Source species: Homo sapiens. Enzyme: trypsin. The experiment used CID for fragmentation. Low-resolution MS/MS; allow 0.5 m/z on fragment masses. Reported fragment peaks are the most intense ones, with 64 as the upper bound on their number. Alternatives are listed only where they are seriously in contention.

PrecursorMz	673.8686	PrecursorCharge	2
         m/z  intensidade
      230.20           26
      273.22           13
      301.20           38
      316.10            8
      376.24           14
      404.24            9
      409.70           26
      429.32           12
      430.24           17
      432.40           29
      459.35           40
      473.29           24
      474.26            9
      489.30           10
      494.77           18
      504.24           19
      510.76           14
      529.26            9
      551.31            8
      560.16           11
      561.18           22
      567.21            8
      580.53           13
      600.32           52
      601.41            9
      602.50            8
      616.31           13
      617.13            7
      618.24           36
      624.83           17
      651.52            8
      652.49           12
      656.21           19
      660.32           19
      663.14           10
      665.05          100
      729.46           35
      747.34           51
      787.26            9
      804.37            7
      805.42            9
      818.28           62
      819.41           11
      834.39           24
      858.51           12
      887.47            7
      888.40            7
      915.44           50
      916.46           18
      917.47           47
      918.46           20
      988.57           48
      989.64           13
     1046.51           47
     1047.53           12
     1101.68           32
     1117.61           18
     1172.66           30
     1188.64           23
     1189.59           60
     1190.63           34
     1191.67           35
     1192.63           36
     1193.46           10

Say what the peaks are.
665.05: precursor-H2O++
600.32: b4
747.34: y6
988.57: y9
917.47: y8
459.35: a3 or y8++
1172.66: b9
561.18: y5
918.46: y8 iso1
494.77: y9++
430.24: b2
989.64: y9 iso1
601.41: b4 iso1

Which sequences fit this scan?
[TMT6plex]-EAGLWSDALR, confident, 98%